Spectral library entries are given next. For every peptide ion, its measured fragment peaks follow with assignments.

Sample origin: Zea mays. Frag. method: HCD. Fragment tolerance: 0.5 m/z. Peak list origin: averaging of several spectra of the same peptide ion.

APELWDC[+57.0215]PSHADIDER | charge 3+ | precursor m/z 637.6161
129.15:0.25
130.14:0.17
141.06:0.30 a2
147.09:0.16
157.10:0.32 y1-H2O
159.14:0.20 immonium W
169.04:0.31 b2
173.11:0.12
175.14:0.34 y1
185.12:0.27
187.07:0.15
199.13:0.18
201.13:0.16
215.14:0.14
220.99:0.11
227.11:0.39
240.16:0.15
243.14:0.11
244.21:0.13
298.20:0.29 b3
304.21:1.00 y2
305.24:0.13
325.28:0.11
340.28:0.15
383.23:0.12 a4
411.27:0.13 b4
428.14:0.14
458.37:0.12
462.36:0.11
489.41:0.11
520.44:0.24 y9^2
532.34:0.20 y4
600.49:0.34 y10^2
606.10:0.15
608.12:0.14
614.03:0.36 y15^3
629.56:0.31
630.43:0.15
646.45:0.13
647.35:0.16 y5
657.88:0.30 y11^2
712.46:0.12 b6
713.49:0.12
718.40:0.35 y6
736.43:0.12
751.07:0.51 y12^2
769.12:0.12
770.07:0.14
776.48:0.19
777.60:0.13
807.57:0.42 y13^2
822.52:0.13
823.43:0.15
855.51:0.15 y7
872.04:0.24 y14^2
890.57:0.14
896.48:0.17
922.49:0.17
942.50:0.14 y8
961.52:0.12
1031.64:0.12
1039.54:0.40 y9
1040.59:0.23 y9 iso1
1314.65:0.13 y11
Posterior probability: 0.99

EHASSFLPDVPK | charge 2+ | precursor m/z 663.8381
129.44:0.27
130.38:0.09
135.97:0.24
143.14:0.13
147.16:0.24 y1
167.15:0.19
175.20:0.10
185.16:0.24
201.14:0.10
209.21:0.14
213.13:0.21
221.19:0.29
226.21:0.18 y2-H2O
235.20:0.09
244.21:1.00 y2
249.18:0.68 b2-H2O
250.14:0.15
267.16:0.60 b2
280.22:0.14
284.22:0.08
286.24:0.11
312.24:0.15
320.21:0.21 b3-H2O
338.20:0.35 b3
343.30:0.18 y3
379.26:0.08
407.27:0.12 b4-H2O
409.05:0.10
425.32:0.11 b4
458.33:0.09 y4
476.26:0.13
494.28:0.09 b5-H2O
506.37:0.08
512.41:0.08 b5
513.44:0.18
547.63:0.08
555.40:0.53 y5
556.45:0.11 y5 iso1
584.48:0.08
599.52:0.18 y11^2
623.35:0.19
624.37:0.08
641.38:0.20 b6-H2O
655.17:0.16 prec-H2O^2
659.43:0.17 b6
668.45:0.09 y6
754.44:0.16 b7-H2O
766.47:0.08
772.47:0.28 b7
796.51:0.11
815.58:0.09 y7
816.54:0.41
817.51:0.30
902.58:0.16 y8
925.58:0.10
929.49:0.10
984.56:0.21 b9
989.59:0.31 y9
990.60:0.09 y9 iso1
1028.58:0.25
1029.56:0.20
1060.63:0.43 y10
1061.64:0.16 y10 iso1
1083.58:0.10 b10
Posterior probability: 0.99

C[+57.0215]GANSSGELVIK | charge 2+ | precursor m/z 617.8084
120.12:0.30
128.16:0.25
129.20:0.48
130.14:0.38
132.16:0.35
132.98:0.40 a1
136.04:0.39
147.09:0.57 y1
173.03:0.69
175.11:0.52
183.11:0.57
185.08:0.27
201.02:0.45
204.97:0.28
218.06:1.00 b2
219.06:0.33
246.11:0.26
258.09:0.28
260.08:0.56 y2
272.02:0.36
288.95:0.83 b3
299.15:0.85
300.15:0.25
316.02:0.58
317.04:0.37
333.09:0.41
341.05:0.39
349.45:0.27
358.11:0.34
359.10:0.31
368.25:0.27
376.48:0.26
386.24:0.46
387.18:0.38
399.24:0.32
403.17:0.32 b4
430.36:0.26
438.15:0.33
440.09:0.41
447.17:0.26
458.13:0.26
459.25:0.36
465.10:0.28
472.19:0.33 y4 or b5-H2O
473.25:0.30
488.20:0.33
494.23:0.29
496.43:0.33
498.30:0.32
504.45:0.28
551.49:0.29
561.17:0.29
569.19:0.42
585.20:0.31
597.20:0.28
600.43:0.36
609.13:0.43 prec-H2O^2
658.28:0.39 y6
745.39:0.55 y7
746.45:0.27 y7 iso1
755.25:0.44
772.38:0.27
832.45:0.45 y8
946.51:0.39 y9
Posterior probability: 0.99

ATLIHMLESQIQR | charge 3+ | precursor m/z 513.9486
129.60:0.15
136.00:0.43
145.13:0.44 a2
157.12:0.17
173.08:0.38 b2
175.16:0.66 y1
187.20:0.20
193.20:0.21
199.16:0.17
249.23:0.28
251.19:0.26
268.23:0.19 b3-H2O
269.13:0.35
286.19:0.23 b3
303.28:0.32 y2
339.46:0.17
348.41:0.14
364.27:0.53
374.39:0.14
375.32:0.17
376.50:0.14
382.26:0.25
383.71:0.13
397.82:0.14
416.34:0.59 y3
419.34:0.39 y10^3
490.35:1.00
491.31:0.24
495.33:0.18
527.38:0.14 y4-NH3
536.43:0.15 b5
544.42:0.26 y4
562.61:0.27
571.48:0.99 y9^2
596.44:0.20
603.49:0.63
604.51:0.20
606.36:0.28
624.39:0.34
628.09:0.14 y10^2
631.46:0.81 y5
632.53:0.19 y5 iso1
667.50:0.17 b6
674.51:0.38 b12-H2O^2
675.55:0.22
684.55:0.19 y11^2
723.45:0.18
734.97:0.15 y12^2
745.54:0.34
746.54:0.13
749.48:0.18
750.53:0.26
760.52:0.63 y6
761.52:0.16 y6 iso1
794.48:0.29
816.59:0.36
817.62:0.15
865.53:0.21
873.59:0.80 y7
874.57:0.26 y7 iso1
936.62:0.15
1004.61:0.93 y8
1005.62:0.32 y8 iso1
1141.65:0.23 y9
Posterior probability: 0.99